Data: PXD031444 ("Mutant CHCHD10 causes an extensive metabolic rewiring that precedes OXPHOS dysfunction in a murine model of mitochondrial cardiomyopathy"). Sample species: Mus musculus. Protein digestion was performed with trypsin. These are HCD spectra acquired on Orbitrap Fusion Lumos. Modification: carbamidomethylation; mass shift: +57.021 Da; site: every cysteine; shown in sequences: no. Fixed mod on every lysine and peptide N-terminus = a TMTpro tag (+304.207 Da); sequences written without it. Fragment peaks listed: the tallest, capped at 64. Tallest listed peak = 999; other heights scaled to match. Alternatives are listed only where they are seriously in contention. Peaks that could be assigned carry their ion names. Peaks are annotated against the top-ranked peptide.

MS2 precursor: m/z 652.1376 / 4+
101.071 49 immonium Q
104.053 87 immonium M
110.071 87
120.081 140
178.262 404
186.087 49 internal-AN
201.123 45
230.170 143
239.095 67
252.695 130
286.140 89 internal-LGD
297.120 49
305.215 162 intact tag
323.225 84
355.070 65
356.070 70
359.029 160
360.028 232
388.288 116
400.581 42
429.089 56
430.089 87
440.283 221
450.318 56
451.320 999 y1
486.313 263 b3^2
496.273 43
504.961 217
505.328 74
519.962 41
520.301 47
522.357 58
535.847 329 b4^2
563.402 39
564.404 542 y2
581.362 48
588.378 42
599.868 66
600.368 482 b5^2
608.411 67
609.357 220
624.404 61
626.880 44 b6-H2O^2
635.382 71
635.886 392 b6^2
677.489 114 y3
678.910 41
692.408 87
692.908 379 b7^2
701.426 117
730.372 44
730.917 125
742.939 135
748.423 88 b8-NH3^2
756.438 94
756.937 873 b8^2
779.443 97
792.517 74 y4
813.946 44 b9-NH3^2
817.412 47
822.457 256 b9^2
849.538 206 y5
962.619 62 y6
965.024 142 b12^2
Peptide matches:
1) KAYVEANQMLGDLIK, probability 0.99
Modified residues: only the fixed ones; Calculated monoisotopic mass: 2604.5131 Da; Precursor mass error: +3.1 ppm; Explained intensity: 58%; Cleavages seen: 12 of 14; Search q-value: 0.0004; Observed mass: 2604.521 Da; Residues the ladder does not order: K1-Y3